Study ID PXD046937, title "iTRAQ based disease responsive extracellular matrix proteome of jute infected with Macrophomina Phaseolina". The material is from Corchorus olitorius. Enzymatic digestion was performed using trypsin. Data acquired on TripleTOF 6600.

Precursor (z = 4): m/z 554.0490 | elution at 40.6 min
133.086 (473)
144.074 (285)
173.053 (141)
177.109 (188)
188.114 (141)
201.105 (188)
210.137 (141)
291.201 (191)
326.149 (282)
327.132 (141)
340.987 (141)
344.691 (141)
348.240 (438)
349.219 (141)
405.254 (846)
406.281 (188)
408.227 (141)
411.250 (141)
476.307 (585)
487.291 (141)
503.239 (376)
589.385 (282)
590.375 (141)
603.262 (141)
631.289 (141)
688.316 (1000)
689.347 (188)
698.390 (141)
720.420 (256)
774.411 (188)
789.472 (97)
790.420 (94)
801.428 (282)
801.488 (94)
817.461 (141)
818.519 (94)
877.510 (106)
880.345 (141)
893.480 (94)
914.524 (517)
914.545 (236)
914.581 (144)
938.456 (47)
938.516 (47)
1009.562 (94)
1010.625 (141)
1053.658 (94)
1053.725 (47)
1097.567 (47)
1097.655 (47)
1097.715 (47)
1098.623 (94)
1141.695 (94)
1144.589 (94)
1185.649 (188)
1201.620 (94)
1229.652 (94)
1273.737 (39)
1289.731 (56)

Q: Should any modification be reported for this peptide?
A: Yes. Modification list: an iTRAQ 4-plex tag on the N-terminus and an iTRAQ 4-plex tag on K20.

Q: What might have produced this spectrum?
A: (+144.10)-GWDQGILGGDGVPPMLAGGK(+144.10)
Confidence: 0.99

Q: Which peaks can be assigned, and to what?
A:
348.240 → y2
405.254 → y3
589.385 → y5
720.420 → y6
817.461 → y7
914.524 → y8
1185.649 → y11
503.239 → b3
631.289 → b4
688.316 → b5

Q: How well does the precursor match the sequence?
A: Theoretical m/z 554.0461; mass error +5.2 ppm.

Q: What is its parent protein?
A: peptidylprolyl isomerase (COLO4_23721, A0A1R3IF64), residues 165 to 184.

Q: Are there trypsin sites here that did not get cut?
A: No missed sites.

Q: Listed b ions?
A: b3, b4 and b5.